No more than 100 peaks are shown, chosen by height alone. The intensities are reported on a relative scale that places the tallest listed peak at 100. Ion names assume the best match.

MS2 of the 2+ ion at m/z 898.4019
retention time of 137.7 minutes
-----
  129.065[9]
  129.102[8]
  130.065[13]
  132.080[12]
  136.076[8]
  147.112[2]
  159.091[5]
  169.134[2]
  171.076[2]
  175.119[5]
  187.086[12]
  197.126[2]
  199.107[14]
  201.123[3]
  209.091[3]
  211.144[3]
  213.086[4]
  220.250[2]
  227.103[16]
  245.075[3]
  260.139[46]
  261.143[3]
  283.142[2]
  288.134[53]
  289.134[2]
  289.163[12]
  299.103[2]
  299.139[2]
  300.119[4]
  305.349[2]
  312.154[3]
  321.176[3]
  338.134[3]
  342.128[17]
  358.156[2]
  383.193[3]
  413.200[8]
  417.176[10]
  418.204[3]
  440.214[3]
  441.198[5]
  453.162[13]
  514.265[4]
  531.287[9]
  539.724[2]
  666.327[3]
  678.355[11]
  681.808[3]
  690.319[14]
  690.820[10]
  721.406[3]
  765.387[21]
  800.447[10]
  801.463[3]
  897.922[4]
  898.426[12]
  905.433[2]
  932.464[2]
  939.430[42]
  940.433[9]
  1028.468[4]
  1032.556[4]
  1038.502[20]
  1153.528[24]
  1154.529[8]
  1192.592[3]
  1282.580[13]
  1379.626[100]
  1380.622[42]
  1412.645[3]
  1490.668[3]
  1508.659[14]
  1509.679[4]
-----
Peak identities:
* 175.119 = y1
* 289.163 = y2
* 418.204 = y3
* 531.287 = y4
* 678.355 = y5
* 765.387 = y6
* 939.430 = y7
* 1038.502 = y8
* 1153.528 = y9
* 1282.580 = y10
* 1379.626 = y11
* 690.319 = y11^2
* 1508.659 = y12
* 288.134 = b2
* 417.176 = b3
* 514.265 = y4-NH3
* 681.808 = y11-NH3^2
* 1490.668 = y12-H2O
* 260.139 = a2
* 199.107 = EP-CO internal
* 209.091 = EP-H2O internal
* 227.103 = EP internal
* 245.075 = ED internal
* 342.128 = PED internal
* 441.198 = PEDV internal
* 159.091 = Imm-W
* 261.143 = a2 M+1
* 690.820 = y11^2 M+1
* 940.433 = y7 M+1
* 1154.529 = y9 M+1
* 1380.622 = y11 M+1
Assignment: TWEPEDVC[Propionamide]SFLENR
Match probability: 90%
Chemical formula: C78H114N20O27S
Calculated monoisotopic mass: 1794.7883 Da
Matched intensity: 74%
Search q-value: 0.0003
From protein: Deoxynucleoside triphosphate triphosphohydrolase SAMHD1 (Samhd1, Q60710)
Species: Mus musculus
Measured neutral mass: 1794.789 Da
Stretches of unproven order: T1-W2

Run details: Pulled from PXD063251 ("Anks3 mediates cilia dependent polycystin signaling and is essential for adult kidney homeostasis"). The sample derives from Mus musculus. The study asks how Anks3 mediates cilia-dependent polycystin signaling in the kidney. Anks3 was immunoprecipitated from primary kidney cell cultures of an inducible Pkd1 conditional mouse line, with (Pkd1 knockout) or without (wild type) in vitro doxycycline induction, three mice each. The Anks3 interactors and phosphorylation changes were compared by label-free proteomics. Conditions of this sample: strain: Pkd1 flox/flox; Pax8rtTA; TetOCre; material: primary kidney cell culture; extract: anti-Anks3 immunoprecipitate, 75 kDa gel band. Cleavage enzyme: trypsin. Recorded on Q Exactive Plus.